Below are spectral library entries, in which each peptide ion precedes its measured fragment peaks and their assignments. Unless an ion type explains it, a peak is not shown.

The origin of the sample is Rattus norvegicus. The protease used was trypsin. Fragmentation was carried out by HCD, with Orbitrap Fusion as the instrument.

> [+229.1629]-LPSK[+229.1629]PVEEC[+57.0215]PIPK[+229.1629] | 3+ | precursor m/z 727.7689
Peak: 230.170 / 999 "cleaved tag"; Peak: 315.259 / 231 "a1"; Peak: 326.171 / 30 "internal PVE"; Peak: 343.254 / 248 "b1"; Peak: 376.276 / 119 "y1"; Peak: 442.802 / 72 "b4^2"
Peak: 473.328 / 713 "y2"; Peak: 524.339 / 30 "internal PSK[+229.1629]-H2O"; Peak: 540.863 / 42 "b6^2"; Peak: 542.350 / 100 "internal PSK[+229.1629]"; Peak: 605.384 / 70 "b7^2"; Peak: 615.244 / 32 "internal PVEEC[+57.0215]"
Peak: 669.905 / 56 "b8^2"; Peak: 683.466 / 65 "y4"; Peak: 738.470 / 39 "internal PSK[+229.1629]PV"; Peak: 749.920 / 39 "b9^2"; Peak: 867.512 / 48 "internal PSK[+229.1629]PVE"; Peak: 920.025 / 62 "y12^2"
Peak: 1297.697 / 35 "y9"
Match confidence: 99%

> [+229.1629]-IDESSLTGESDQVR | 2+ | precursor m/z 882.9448
Peak: 158.092 / 204 "y1-NH3"; Peak: 175.119 / 438 "y1"; Peak: 230.170 / 999 "cleaved tag"; Peak: 244.093 / 87 "internal DQ"; Peak: 245.077 / 67 "internal DE"; Peak: 257.161 / 78 "y2-NH3"
Peak: 274.187 / 89 "y2"; Peak: 315.259 / 193 "a1"; Peak: 331.125 / 88 "internal SDQ"; Peak: 343.254 / 189 "b1"; Peak: 384.236 / 146 "y3-H2O"; Peak: 385.220 / 119 "y3-NH3"
Peak: 402.246 / 842 "y3"; Peak: 458.281 / 435 "b2"; Peak: 517.272 / 79 "y4"; Peak: 559.329 / 86 "a3"; Peak: 587.324 / 156 "b3"; Peak: 604.304 / 105 "y5"
Peak: 646.360 / 61 "a4"; Peak: 674.355 / 125 "b4"; Peak: 733.393 / 112 "a5"; Peak: 743.376 / 135 "b5-H2O"; Peak: 761.387 / 241 "b5"; Peak: 790.367 / 60 "y7"
Peak: 846.476 / 90 "a6"; Peak: 856.460 / 53 "b6-H2O"; Peak: 874.469 / 89 "b6"; Peak: 957.508 / 54 "b7-H2O"; Peak: 1307.603 / 83 "y12"
Match confidence: 99%

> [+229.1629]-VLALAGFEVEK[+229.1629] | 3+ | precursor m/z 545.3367
Peak: 120.081 / 999 "F immonium"; Peak: 177.102 / 222 "internal GF-CO"; Peak: 205.097 / 50 "internal GF"; Peak: 230.170 / 366 "cleaved tag"; Peak: 244.158 / 51 "y2-H2O^2"; Peak: 249.123 / 60 "internal FE-CO"
Peak: 277.118 / 87 "internal FE"; Peak: 301.244 / 97 "a1"; Peak: 329.239 / 234 "b1"; Peak: 376.276 / 708 "y1"; Peak: 414.328 / 29 "a2"; Peak: 442.323 / 329 "b2"
Peak: 485.365 / 52 "a3"; Peak: 487.308 / 143 "y2-H2O"; Peak: 505.319 / 909 "y2"; Peak: 513.360 / 908 "b3"; Peak: 586.376 / 38 "y3-H2O"; Peak: 598.449 / 69 "a4"
Peak: 604.387 / 517 "y3"; Peak: 626.444 / 821 "b4"; Peak: 697.481 / 431 "b5"; Peak: 715.419 / 203 "y4-H2O"; Peak: 733.429 / 205 "y4"; Peak: 754.502 / 963 "b6"
Peak: 873.575 / 76 "a7"; Peak: 901.570 / 102 "b7"; Peak: 1030.611 / 82 "b8"
Match confidence: 99%

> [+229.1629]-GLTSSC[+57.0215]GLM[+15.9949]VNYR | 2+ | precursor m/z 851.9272
Peak: 136.076 / 230 "Y immonium"; Peak: 158.092 / 171 "y1-NH3"; Peak: 175.119 / 498 "y1"; Peak: 230.170 / 999 "cleaved tag"; Peak: 259.197 / 162 "a1"; Peak: 287.192 / 641 "b1"
Peak: 321.156 / 234 "y2-NH3"; Peak: 338.182 / 212 "y2"; Peak: 372.281 / 402 "a2"; Peak: 400.276 / 397 "b2"; Peak: 435.199 / 196 "y3-NH3"; Peak: 452.226 / 146 "y3"
Peak: 473.330 / 111 "a3"; Peak: 501.324 / 190 "b3"; Peak: 551.294 / 141 "y4"; Peak: 560.361 / 127 "a4"; Peak: 588.356 / 283 "b4"; Peak: 807.423 / 153 "a6"
Peak: 835.419 / 154 "b6"; Peak: 892.441 / 415 "b7"; Peak: 893.443 / 435 "b7 isotope"; Peak: 977.531 / 123 "a8"; Peak: 1005.523 / 208 "b8"
Match confidence: 99%

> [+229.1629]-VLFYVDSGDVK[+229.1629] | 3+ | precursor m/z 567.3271
Peak: 120.080 / 145 "F immonium"; Peak: 136.075 / 446 "Y immonium"; Peak: 175.071 / 40 "internal DS-CO"; Peak: 187.107 / 58 "internal VD-CO"; Peak: 203.066 / 37 "internal DS"; Peak: 215.102 / 45 "internal VD"
Peak: 230.170 / 477 "cleaved tag"; Peak: 242.077 / 39 "internal DSG-H2O"; Peak: 260.087 / 62 "internal DSG"; Peak: 301.243 / 101 "a1"; Peak: 329.238 / 254 "b1"; Peak: 376.276 / 884 "y1"
Peak: 414.328 / 41 "a2"; Peak: 442.323 / 504 "b2"; Peak: 475.344 / 437 "y2"; Peak: 561.397 / 127 "a3"; Peak: 589.391 / 999 "b3"; Peak: 590.371 / 109 "y3"
Peak: 647.393 / 170 "y4"; Peak: 724.460 / 158 "a4"; Peak: 734.425 / 131 "y5"; Peak: 752.454 / 614 "b4"; Peak: 831.439 / 40 "y6-H2O"; Peak: 849.451 / 151 "y6"
Peak: 851.523 / 60 "b5"; Peak: 966.549 / 88 "b6"
Match confidence: 99%